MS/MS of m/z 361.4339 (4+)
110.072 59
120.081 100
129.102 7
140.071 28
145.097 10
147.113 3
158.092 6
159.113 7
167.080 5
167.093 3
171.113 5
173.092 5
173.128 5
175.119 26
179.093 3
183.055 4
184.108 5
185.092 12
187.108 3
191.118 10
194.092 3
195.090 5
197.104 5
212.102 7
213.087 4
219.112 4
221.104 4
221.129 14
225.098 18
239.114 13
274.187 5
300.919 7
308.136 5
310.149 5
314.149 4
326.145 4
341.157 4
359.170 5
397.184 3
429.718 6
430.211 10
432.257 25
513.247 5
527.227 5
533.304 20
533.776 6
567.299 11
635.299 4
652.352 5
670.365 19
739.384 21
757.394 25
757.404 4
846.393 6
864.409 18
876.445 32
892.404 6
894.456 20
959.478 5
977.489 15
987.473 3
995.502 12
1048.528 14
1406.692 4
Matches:
1) QTFATHSHTASVR - very strong, 99%
PTMs: none | Chemical formula: C61H95N21O20 | Precursor error: +0.2 ppm | Bonds covered: 9 of 12 | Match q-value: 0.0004 | Measured neutral mass: 1441.706 Da | Order not shown by the fragments: Q1-F3, A10-S11
Assignments: y1 = 175.119; y2 = 274.187; y4 = 432.257; y5 = 533.304; y6 = 670.365; y7 = 757.394; y8 = 894.456; y9 = 995.502; y10 2+ = 533.776; y1-NH3 = 158.092; y6-H2O = 652.352; y7-H2O = 739.384; y8-H2O = 876.445; y9-H2O = 977.489; y10-H2O = 1048.528; b2-H2O = 212.102; b2-NH3 = 213.087; b3-H2O = 359.170; b4-H2O = 430.211; b8-H2O = 892.404; internal AT-CO = 145.097; internal SV-CO = 159.113; internal AT = 173.092; internal SV = 187.108; internal FA-CO = 191.118; internal HS-CO = 197.104; internal FA = 219.112; internal TH-H2O = 221.104; internal HS = 225.098; internal TH = 239.114; internal THS-H2O = 308.136; internal ATH = 310.149; internal THS = 326.145; internal ATHS = 397.184; Imm-H = 110.072; Imm-F = 120.081

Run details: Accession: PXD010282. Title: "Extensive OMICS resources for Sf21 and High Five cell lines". The study covers Spodoptera frugiperda and Trichoplusia ni. Sample conditions: strain: Sf21; material: cells; extract: tryptic peptides, high pH reversed-phase prefractionated; method: MaxQuant Andromeda peak list, HCD FTMS. The proteins had been digested by trypsin. Peaks come from MaxQuant's processed lists, in which most multiply charged fragments are given as 1+.